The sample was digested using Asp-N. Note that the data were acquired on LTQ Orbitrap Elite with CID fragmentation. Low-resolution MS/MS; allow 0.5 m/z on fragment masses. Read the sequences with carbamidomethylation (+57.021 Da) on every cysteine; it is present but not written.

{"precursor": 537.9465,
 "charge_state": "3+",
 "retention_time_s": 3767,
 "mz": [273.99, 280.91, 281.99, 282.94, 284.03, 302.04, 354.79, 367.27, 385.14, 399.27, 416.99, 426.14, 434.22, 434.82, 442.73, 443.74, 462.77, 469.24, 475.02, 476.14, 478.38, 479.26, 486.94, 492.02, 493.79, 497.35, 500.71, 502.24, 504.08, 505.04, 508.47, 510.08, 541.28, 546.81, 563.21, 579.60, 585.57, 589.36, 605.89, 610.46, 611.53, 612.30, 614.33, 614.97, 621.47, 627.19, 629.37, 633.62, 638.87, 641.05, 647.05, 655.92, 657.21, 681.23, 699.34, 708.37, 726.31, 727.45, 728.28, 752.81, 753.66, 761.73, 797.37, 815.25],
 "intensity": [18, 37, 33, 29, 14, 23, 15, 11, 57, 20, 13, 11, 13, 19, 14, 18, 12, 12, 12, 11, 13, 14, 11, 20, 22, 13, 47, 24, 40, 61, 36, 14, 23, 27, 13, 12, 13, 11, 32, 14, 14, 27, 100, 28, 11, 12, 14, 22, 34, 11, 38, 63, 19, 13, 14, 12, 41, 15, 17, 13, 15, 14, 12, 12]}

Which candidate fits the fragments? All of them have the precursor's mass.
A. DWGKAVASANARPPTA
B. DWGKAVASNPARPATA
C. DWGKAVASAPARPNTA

A. Matched fragment ions of the b and y series: 20 for A, 13 for B and 18 for C.

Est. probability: 99%
Fragment assignments:
  302.04 b2+
  385.14 y4+
  399.27 y8++ or b8-H2O++
  442.73 y9++
  443.74 b9++
  478.38 y10++
  500.71 b10++
  508.47 b15+++
  541.28 y5+
  563.21 y12++
  612.30 y6+
  614.33 b12++
  655.92 y14++
  657.21 b6+
  726.31 y7+
  727.45 y7+ isotope
  728.28 b7+
  797.37 y8+
  815.25 b8+